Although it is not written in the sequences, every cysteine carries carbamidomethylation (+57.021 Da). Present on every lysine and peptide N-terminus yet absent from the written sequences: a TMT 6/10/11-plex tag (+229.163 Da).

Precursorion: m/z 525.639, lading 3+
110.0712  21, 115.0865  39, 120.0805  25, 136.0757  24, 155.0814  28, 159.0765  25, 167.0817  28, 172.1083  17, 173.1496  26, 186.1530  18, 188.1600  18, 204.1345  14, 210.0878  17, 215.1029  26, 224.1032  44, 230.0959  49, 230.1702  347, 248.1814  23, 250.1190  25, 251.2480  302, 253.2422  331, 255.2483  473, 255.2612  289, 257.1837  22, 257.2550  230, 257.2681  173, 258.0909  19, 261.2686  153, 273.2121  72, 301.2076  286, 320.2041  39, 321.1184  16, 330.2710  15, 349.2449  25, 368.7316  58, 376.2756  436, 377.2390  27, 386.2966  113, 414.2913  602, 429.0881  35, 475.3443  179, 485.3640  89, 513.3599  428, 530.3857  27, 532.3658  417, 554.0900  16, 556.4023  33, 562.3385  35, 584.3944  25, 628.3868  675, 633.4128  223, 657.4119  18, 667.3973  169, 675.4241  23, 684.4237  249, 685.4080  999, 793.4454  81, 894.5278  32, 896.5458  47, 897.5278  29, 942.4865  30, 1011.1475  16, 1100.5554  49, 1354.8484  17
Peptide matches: {"ALVDGPCTGVK": "99%"}
Modified residues: only the fixed ones
Elemental formula: C63[13C]8H121N15[15N]2O20S
Bond coverage: 10 of 10
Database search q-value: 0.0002
Measured neutral mass: 1573.895 Da
Residues whose order the peaks leave open: none
Ion assignments:
685.41	b5
628.39	b4
414.29	b2
376.28	y1
513.36	b3
532.37	y3
230.17	tag ion
301.21	b1
633.41	y4
475.34	y2
667.40	b5-H2O
386.30	a2
485.36	a3
793.45	y5
273.21	a1
230.10	int. PC-CO
1100.56	b9
942.49	b7
155.08	int. GP
215.10	int. VD
159.08	int. TG
258.09	int. PC
657.41	a5

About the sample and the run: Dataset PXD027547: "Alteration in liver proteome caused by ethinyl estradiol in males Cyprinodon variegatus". The biological source of the sample is Cyprinodon variegatus. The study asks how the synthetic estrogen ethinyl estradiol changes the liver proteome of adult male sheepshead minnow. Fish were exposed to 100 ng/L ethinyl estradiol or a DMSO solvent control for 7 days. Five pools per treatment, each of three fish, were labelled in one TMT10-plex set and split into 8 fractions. The proteins underwent trypsin digestion. Measured on LTQ Orbitrap Elite.